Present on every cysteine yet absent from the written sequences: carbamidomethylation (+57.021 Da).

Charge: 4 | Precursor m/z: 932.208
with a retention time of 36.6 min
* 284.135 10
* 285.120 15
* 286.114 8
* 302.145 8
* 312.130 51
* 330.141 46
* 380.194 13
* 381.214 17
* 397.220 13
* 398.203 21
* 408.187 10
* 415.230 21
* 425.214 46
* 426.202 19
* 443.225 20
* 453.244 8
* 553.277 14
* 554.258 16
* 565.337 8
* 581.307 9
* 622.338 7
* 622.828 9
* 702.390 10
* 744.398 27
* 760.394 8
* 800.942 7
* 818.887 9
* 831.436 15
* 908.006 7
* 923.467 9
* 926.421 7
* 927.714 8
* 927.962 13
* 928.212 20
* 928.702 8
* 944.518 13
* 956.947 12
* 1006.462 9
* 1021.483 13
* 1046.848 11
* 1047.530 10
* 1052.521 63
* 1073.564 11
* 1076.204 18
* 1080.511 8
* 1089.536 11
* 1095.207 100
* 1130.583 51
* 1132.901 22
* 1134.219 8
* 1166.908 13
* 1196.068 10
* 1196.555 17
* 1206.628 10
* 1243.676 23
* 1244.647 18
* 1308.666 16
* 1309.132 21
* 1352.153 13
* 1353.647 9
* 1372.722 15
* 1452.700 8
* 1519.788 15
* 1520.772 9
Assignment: GGNTIGAPQNLSPKPEQQEMEFEIGEIEHAIYAK - 90%
Molecular formula: C163H253N43O55S
Theoretical neutral mass: 3724.8043 Da
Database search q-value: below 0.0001
Source protein: Restriction/modification enzyme (MXAN_1808, Q1DBB9)
Residues: 693-726
Observed mass: 3724.803 Da
Marked peaks:
- 302.15: a4
- 312.13: b4-H2O
- 330.14: b4
- 380.19: internal IEH
- 381.21: y3
- 415.23: y11 3+
- 425.21: b5-H2O
- 426.20: b5-NH3
- 443.23: b5
- 453.24: internal PQNL
- 553.28: b7-H2O
- 554.26: b7-NH3
- 565.34: y5
- 622.34: y11 2+
- 702.39: y6
- 760.39: y13 2+
- 831.44: y7
- 927.71: parent-H2O 4+
- 927.96: parent-NH3 4+
- 928.21: parent-NH3 4+ isotope
- 944.52: y8
- 1052.52: y27 3+
- 1073.56: y9
- 1076.20: y28 3+
- 1095.21: y29 3+
- 1130.58: y10
- 1132.90: y30 3+
- 1196.07: y20 2+
- 1243.68: y11
- 1352.15: y23 2+
- 1372.72: y12
- 1519.79: y13

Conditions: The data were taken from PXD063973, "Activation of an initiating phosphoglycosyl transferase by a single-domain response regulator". Sample from Myxococcus xanthus DK 1622. Sample conditions: strain: DK1622 background; material: cells. Cleavage enzyme: trypsin. Precursors were fragmented using HCD; instrument: Orbitrap Exploris 480.